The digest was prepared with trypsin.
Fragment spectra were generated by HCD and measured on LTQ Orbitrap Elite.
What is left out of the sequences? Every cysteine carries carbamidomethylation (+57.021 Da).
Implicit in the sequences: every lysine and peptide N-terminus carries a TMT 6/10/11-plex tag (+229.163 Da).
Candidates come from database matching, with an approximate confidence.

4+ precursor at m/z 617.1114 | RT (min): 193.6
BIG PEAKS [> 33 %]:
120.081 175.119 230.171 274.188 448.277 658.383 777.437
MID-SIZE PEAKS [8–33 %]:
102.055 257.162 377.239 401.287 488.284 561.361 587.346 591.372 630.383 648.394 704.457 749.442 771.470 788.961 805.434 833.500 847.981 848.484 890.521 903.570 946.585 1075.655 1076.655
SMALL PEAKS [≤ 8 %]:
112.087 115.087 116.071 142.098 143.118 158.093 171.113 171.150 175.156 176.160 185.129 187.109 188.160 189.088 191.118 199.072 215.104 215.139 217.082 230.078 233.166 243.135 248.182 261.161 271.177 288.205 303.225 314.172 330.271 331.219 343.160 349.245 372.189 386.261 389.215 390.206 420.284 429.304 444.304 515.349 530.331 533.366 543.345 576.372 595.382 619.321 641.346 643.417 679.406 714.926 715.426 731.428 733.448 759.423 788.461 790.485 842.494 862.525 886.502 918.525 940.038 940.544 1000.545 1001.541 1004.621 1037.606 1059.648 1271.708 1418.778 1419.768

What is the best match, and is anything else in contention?
* FAISELFAKNDLAVVDVR - 0.99

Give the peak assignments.
y1 at 175.119 | y2 at 274.188 | y3 at 389.215 | y4 at 488.284 | y6 at 658.383 | y7 at 771.470 | y8 at 886.502 | y9 at 1000.545 | y10++ at 679.406 | y11++ at 714.926 | y12++ at 788.461 | b1 at 377.239 | b2 at 448.277 | b3 at 561.361 | b4 at 648.394 | b5 at 777.437 | b6 at 890.521 | b9++ at 733.448 | b11++ at 847.981 | b13++ at 940.038 | y1-NH3 at 158.093 | y2-NH3 at 257.162 | y3-NH3 at 372.189 | b3-H2O at 543.345 | b4-H2O at 630.383 | b5-H2O at 759.423 | a1 at 349.245 | a2 at 420.284 | a3 at 533.366 | a5 at 749.442 | a6 at 862.525 | int AV-CO at 143.118 | int AV at 171.113 | int AI at 185.129 | int VD-CO at 187.109 | int SE-CO at 189.088 | int SE-H2O at 199.072 | int VD at 215.104 | int EL-CO at 215.139 | int SE at 217.082 | int ND at 230.078 | int LF-CO at 233.166 | int EL at 243.135 | int LF at 261.161 | int VVD at 314.172 | int NDL at 343.160 | int ELF at 390.206 | int AK at 429.304 | int FAK at 576.372 | immonium E at 102.055 | immonium R-NH3 at 112.087 | immonium F at 120.081 | intact tag at 230.171 | y11++ M+1 at 715.426 | y12++ M+1 at 788.961 | b11++ M+1 at 848.484 | b13++ M+1 at 940.544 | y9 M+1 at 1001.541